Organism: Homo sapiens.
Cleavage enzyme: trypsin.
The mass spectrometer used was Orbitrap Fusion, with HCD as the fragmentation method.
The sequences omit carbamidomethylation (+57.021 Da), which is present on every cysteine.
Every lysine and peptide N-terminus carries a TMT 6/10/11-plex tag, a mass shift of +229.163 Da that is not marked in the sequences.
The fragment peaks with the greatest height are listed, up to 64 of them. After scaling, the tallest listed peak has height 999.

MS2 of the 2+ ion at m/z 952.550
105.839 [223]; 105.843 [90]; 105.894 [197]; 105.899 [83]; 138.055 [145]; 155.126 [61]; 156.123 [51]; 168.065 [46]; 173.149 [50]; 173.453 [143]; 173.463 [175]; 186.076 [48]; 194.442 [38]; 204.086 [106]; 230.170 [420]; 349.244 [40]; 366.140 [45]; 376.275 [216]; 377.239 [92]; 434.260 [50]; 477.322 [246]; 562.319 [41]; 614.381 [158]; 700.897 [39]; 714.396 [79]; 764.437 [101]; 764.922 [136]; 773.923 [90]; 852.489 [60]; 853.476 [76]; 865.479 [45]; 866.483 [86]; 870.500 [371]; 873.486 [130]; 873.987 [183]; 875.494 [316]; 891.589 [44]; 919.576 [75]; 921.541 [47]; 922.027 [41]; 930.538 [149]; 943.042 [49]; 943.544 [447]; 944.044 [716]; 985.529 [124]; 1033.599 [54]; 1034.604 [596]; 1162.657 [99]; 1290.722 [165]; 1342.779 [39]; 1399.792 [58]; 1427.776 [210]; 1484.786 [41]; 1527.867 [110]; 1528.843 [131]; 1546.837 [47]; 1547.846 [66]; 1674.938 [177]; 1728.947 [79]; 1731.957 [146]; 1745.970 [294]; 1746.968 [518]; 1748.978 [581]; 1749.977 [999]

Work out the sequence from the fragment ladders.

Neutral mass 1903.085 Da (precursor m/z 952.550, 2+).

y series (read from the C-terminus; start 19.018, water plus a proton):
y1 376.275: +357.257 = K(+229.16)
y2 477.322: +101.047 = T
y3 614.381: +137.059 = H
y5 870.500: +256.119 = perhaps Q + Q
y6 985.529: +115.029 = D
y7 1342.779: +357.250 = K(+229.16)
y9 1527.867: +185.088 = possibly A + N, or G + Q (order not shown)
From the end of the y ladder to the whole peptide (MH+): 376.23 = F with the terminal +229.16

b ions in order from the N-terminus, measured from a proton (1.007):
b1 377.239: +376.232 = F with the terminal +229.16
b2 434.260: +57.021 = G
b3 562.319: +128.059 = Q
b4 919.576: +357.257 = K(+229.16)
b5 1034.604: +115.028 = D
b6 1162.657: +128.053 = Q
b7 1290.722: +128.065 = Q
b8 1427.776: +137.054 = H
b9 1528.843: +101.067 = T
How far from the last b ion to MH+ minus water? 357.24 = K(+229.16)

Match = FGQKDQQHTK, mass (calc.) = 1903.088 Da.

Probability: 0.99
Fragment matches: [(230.170, "whole tag"), (349.244, "a1"), (376.275, "y1"), (377.239, "b1"), (434.260, "b2"), (477.322, "y2"), (562.319, "b3"), (614.381, "y3"), (714.396, "b8²⁺"), (764.437, "y9²⁺"), (764.922, "b9²⁺"), (852.489, "y5-H2O"), (853.476, "y5-NH3"), (870.500, "y5"), (919.576, "b4"), (943.544, "precursor-H2O²⁺"), (944.044, "precursor-NH3²⁺"), (985.529, "y6"), (1034.604, "b5"), (1162.657, "b6"), (1290.722, "b7"), (1342.779, "y7"), (1399.792, "a8"), (1427.776, "b8"), (1527.867, "y9"), (1528.843, "b9")]